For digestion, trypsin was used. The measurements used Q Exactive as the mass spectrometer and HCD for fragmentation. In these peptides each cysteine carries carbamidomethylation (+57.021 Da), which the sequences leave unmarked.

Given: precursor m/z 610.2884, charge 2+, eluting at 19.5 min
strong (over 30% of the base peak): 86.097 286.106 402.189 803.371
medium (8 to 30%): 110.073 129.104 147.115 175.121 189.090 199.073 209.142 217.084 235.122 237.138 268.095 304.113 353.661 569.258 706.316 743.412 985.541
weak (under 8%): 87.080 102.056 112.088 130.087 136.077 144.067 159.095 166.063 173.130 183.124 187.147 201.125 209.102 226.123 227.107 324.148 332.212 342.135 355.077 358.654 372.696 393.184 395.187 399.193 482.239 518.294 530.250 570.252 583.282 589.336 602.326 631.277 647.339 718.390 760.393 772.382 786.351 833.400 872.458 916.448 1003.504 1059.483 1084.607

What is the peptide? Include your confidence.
{"DTSLPHSCFR": "99%"}

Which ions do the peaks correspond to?
* 803.371 = y(6)
* 286.106 = b(3)-H2O
* 402.189 = y(6)++
* 86.097 = immonium L/I
* 110.073 = immonium H
* 569.258 = y(4)
* 353.661 = y(5)++
* 706.316 = y(5)
* 175.121 = y(1)
* 217.084 = b(2)
* 235.122 = PH internal
* 199.073 = b(2)-H2O
* 189.090 = a(2)
* 173.130 = SL-CO internal
* 393.184 = y(6)-H2O++
* 399.193 = b(4)-H2O
* 786.351 = y(6)-NH3
* 201.125 = SL internal
* 916.448 = y(7)
* 112.088 = immonium R-NH3

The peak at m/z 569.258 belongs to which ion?
m/z 569.258, ion y(4), the last 4 residues (SCFR), charge 1+.